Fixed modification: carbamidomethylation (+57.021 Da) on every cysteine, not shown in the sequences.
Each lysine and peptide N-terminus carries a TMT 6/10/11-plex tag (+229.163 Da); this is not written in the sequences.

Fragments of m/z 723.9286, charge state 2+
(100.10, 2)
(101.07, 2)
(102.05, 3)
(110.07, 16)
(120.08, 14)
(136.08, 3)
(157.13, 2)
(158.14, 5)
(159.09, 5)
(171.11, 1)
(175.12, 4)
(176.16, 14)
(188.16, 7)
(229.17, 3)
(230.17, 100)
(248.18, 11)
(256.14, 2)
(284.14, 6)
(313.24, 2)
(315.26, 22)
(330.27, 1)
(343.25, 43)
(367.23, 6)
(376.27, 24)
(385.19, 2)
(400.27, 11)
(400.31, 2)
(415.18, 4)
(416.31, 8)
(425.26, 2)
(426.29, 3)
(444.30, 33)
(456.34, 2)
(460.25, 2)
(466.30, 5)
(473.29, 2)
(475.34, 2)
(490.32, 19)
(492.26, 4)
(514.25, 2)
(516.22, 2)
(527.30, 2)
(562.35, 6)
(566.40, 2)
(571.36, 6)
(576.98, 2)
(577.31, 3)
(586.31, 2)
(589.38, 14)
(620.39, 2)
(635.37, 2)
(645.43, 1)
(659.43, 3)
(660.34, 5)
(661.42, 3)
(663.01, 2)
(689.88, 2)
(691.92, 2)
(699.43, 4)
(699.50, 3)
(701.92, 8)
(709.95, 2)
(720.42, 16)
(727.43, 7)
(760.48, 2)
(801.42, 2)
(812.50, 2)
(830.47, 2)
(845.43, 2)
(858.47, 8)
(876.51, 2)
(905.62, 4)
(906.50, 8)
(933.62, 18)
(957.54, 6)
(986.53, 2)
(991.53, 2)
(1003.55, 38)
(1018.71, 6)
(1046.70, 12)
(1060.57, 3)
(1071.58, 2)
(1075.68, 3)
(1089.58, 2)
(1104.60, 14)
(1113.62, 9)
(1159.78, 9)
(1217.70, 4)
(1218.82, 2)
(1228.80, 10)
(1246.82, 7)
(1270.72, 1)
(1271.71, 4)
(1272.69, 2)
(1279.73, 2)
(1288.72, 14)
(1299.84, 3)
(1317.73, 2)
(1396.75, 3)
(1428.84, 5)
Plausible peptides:
- LTPWMVNK (confidence 99%)
Calculated monoisotopic mass: 1445.8470 Da
Precursor error: -3.0 ppm
Share of listed intensity explained: 53%
Bonds covered: 7 of 7
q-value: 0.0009
Source protein: Peptidase S1 domain-containing protein (NEMVEDRAFT_v1g111870, A7SB63)
Neutral mass: 1445.843 Da
Order not shown by the fragments: none
Peaks accounted for: y1 376.27; y2 490.32; y3 589.38; y4 720.42; y5 906.50; y6 1003.55; y7 1104.60; b1 343.25; b2 444.30; b4 727.43; b5 858.47; b6 957.54; b7 1071.58; y2-NH3 473.29; y6-NH3 986.53; b2-H2O 426.29; a1 315.26; a2 416.31; int TPW 385.19; int PWM 415.18; int PWMV 514.25; int TPWM 516.22; imm(W) 159.09; intact tag 230.17

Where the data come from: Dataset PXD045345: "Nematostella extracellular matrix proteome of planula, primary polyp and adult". Organism(s): Nematostella vectensis. Conditions of this sample: material: decellularized mesoglea (extracellular matrix). Proteolysis was carried out with trypsin. The spectra were recorded on Q Exactive.